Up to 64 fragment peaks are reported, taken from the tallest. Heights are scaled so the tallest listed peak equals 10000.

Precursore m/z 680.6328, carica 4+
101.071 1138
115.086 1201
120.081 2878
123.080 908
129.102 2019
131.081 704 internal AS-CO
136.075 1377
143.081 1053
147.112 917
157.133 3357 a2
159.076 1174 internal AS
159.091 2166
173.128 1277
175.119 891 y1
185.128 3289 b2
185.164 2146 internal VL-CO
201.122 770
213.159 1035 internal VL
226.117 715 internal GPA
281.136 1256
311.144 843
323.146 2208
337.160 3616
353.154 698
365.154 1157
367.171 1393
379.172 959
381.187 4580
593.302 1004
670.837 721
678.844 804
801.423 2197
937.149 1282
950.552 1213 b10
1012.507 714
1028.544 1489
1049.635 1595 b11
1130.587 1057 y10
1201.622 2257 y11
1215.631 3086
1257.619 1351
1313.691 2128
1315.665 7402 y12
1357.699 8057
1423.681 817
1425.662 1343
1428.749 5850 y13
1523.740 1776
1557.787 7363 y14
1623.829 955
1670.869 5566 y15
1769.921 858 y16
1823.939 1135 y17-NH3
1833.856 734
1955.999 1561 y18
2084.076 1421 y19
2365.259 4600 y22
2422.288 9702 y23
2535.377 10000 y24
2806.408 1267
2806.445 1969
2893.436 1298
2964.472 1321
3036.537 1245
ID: ALLGPALKDAVLELNASNDRGIDVVR (very strong)
Modifications: none
Molecular formula: C118H203N35O38
Theoretical neutral mass: 2718.5028 Da
From protein: Replication factor C subunit 2 (Rfc2, Q9WUK4)
Protein's organism: Mus musculus
Order not fixed by the main ion series: A1-L2, P5-L7, D9-A10, S17-V25

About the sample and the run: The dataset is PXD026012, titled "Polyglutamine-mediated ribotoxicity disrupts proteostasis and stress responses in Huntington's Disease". The study's record names Homo sapiens and Mus musculus. Sample details: method: HCD, Orbitrap MS/MS peak list (MaxQuant). The protease used was trypsin. Charge deconvolution was applied to those fragments whose charge was readable.